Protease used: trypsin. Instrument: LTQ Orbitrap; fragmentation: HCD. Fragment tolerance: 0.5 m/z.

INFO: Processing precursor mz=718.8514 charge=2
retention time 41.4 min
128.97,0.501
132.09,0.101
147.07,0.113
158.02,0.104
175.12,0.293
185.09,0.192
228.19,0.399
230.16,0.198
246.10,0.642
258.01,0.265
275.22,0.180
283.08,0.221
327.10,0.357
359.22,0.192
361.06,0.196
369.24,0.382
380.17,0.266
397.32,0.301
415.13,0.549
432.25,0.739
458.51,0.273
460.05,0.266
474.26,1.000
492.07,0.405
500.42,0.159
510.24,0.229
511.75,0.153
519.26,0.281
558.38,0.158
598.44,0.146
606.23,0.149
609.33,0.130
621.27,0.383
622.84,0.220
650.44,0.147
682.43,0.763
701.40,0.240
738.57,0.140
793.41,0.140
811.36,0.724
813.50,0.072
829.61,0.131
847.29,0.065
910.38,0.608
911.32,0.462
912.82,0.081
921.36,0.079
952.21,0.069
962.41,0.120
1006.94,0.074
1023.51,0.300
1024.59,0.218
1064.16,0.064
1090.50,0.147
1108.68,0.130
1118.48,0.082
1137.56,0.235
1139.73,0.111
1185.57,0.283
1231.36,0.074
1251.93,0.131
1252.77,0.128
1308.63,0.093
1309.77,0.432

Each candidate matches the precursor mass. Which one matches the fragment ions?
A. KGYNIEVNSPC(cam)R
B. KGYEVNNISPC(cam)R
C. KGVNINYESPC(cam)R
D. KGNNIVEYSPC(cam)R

D, which is KGNNIVEYSPC(cam)R.

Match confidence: 0.99
Peak assignments: 175.12 [y1], 432.25 [y3], 519.26 [y4], 682.43 [y5], 811.36 [y6], 910.38 [y7], 1023.51 [y8], 1137.56 [y9], 1308.63 [y11], 793.41 [y6-H2O], 283.08 [b3-NH3], 510.24 [b5-NH3], 609.33 [b6-NH3], 158.02 [y1-NH3 or a2], 397.32 [y6-H2O^2+ or b4-NH3], 1024.59 [y8 isotope]